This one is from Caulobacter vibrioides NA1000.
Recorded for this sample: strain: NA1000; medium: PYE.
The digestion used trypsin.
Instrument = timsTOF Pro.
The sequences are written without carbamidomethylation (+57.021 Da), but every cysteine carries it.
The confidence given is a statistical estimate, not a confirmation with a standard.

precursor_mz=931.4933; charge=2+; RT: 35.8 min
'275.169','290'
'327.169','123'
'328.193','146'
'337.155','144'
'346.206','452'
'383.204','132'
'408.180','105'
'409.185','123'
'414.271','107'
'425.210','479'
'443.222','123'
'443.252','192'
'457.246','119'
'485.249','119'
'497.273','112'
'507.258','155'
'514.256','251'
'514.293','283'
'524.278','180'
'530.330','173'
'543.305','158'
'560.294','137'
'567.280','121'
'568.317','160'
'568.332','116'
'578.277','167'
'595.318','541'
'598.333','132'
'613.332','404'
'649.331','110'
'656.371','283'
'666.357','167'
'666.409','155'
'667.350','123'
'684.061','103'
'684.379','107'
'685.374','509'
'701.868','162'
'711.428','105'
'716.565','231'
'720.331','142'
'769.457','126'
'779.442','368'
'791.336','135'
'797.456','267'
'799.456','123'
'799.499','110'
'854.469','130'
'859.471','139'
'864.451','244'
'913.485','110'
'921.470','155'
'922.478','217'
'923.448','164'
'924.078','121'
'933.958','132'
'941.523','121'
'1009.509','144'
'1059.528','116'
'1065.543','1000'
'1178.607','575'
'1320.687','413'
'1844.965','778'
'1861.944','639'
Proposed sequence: SLGGGAVAAIGSGGNYALAAGK
Assignment confidence: 0.99
PTMs: none; Monoisotopic mass: 1860.9694 Da; Precursor error: +1.4 ppm; Intensity explained: 49%; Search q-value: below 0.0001; Protein match: ATP-dependent protease subunit HslV (hslV, Q9A239); Position in protein: 131-152; Species: Caulobacter vibrioides; Precursor neutral mass: 1860.972 Da; Order not shown by the fragments: S1-A6, G14-Y16, A17-L18, A20-K22
Fragment annotation:
y3: 275.17
y4: 346.21
b6-H2O: 425.21
b6: 443.22
b7-H2O: 524.28
y6: 530.33
b8-H2O: 595.32
b8: 613.33
a9: 656.37
b9-H2O: 666.36
b9: 684.38
y16-NH3++: 701.87
a10: 769.46
b10-H2O: 779.44
b10: 797.46
b11: 854.47
y9: 864.45
y10: 921.47
parent-H2O++: 922.48
b12: 941.52
y12: 1065.54
y13: 1178.61
y15: 1320.69